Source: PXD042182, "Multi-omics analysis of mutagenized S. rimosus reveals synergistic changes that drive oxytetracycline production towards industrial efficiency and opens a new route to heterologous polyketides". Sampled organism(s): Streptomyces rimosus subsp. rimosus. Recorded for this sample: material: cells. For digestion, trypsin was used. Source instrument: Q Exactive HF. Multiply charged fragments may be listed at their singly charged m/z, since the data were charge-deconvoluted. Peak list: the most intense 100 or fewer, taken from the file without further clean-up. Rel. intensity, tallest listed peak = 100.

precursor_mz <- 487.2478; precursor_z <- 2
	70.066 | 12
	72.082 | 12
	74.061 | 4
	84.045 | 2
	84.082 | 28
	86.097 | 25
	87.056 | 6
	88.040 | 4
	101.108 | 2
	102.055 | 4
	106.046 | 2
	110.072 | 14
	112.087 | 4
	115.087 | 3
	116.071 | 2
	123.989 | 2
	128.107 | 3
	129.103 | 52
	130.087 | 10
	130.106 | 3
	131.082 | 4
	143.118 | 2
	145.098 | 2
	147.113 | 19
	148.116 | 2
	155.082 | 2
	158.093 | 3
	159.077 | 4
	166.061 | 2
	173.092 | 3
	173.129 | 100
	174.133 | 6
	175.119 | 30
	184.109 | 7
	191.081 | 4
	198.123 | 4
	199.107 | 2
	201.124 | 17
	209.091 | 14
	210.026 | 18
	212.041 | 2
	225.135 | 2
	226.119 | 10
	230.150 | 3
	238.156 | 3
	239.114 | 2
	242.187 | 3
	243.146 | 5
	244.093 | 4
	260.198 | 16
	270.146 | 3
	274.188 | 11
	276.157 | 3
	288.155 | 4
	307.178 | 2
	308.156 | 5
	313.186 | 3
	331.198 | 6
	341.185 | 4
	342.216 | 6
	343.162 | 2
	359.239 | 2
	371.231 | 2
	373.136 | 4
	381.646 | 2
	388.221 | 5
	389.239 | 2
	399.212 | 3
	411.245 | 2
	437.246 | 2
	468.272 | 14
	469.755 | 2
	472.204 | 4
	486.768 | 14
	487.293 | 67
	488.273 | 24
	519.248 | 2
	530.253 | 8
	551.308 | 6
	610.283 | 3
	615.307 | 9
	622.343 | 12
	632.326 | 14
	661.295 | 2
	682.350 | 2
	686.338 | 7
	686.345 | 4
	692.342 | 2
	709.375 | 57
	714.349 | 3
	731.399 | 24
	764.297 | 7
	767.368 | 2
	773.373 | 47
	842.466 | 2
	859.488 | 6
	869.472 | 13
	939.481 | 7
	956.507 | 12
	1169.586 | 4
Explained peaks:
y1 +R 175.119
y2 +V 274.188
y3 +H 411.245
y4 +G 468.272
y5 +M(+15.99) 615.307
y5 2+ 308.156
y6 +A 686.338
y7 +S 773.373
b2 +SI 201.124
b3 +S 288.155
y1-NH3 158.093
y5-CH4SO 551.308
y5-CH4SO 2+ 276.157
y6-CH4SO 622.343
y7-CH4SO 709.375
b3-H2O 270.146
b4-H2O 341.185
a2 173.129
immonium V 72.082
immonium L/I 86.097
immonium H 110.072
immonium R-NH3 112.087
a2 isotope 174.133
Assignment: SISAM(+15.99)GHVR
Est. probability: 99%
Not ruled out: none
PTMs: oxidation on M5; Calculated monoisotopic mass: 972.4811 Da; Matched intensity: 42%; Backbone bonds with an ion: 7 of 8; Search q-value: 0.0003; Protein's organism: Streptomyces rimosus